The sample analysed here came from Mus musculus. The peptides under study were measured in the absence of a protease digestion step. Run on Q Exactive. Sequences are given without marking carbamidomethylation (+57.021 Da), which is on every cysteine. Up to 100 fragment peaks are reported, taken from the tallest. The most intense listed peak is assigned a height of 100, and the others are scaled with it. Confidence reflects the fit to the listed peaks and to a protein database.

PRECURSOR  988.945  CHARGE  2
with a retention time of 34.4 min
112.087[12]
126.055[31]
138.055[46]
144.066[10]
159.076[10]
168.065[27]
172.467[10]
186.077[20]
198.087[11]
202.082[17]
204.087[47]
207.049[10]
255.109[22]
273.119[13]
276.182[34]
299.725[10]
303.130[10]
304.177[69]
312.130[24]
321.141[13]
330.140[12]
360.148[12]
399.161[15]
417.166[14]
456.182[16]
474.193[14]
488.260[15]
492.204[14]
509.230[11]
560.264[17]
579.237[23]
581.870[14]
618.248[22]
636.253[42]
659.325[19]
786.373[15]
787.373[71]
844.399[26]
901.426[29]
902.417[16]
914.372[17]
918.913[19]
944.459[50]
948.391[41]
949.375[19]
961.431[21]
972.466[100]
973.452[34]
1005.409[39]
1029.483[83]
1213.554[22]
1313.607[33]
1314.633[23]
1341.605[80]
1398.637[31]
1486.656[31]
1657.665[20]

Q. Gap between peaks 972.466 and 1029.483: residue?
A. The gap equals 57.017 and corresponds to glycine (G), which has a residue mass of 57.021.

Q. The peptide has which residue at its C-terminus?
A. Residue: serine (S).

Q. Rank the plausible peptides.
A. RFPSGNQGGAGPSQGSGGGTGGS (99%)

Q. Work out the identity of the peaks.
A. 112.087 [imm. R-NH3] | 159.076 [internal GT] | 202.082 [y3-H2O] | 255.109 [internal SQG-H2O] | 273.119 [internal SQG] | 276.182 [a2] | 303.130 [y4-H2O] | 304.177 [b2] | 321.141 [y4] | 330.140 [internal QGSG] | 360.148 [y5-H2O] | 417.166 [y6-H2O] | 474.193 [y7-H2O] | 488.260 [b4] | 492.204 [y7] | 579.237 [y8] | 618.248 [y9-H2O] | 636.253 [y9] | 659.325 [b6] | 787.373 [b7] | 844.399 [b8] | 901.426 [b9] | 948.391 [y12] | 972.466 [b10] | 1005.409 [y13] | 1029.483 [b11] | 1213.554 [b13] | 1341.605 [b14] | 1398.637 [b15]

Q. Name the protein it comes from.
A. Transitional endoplasmic reticulum ATPase (Vcp, Q01853), residues 772 to 794.

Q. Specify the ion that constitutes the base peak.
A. m/z 972.466 is assigned as b10, that is, the first 10 residues (RFPSGNQGGA), charge 1+.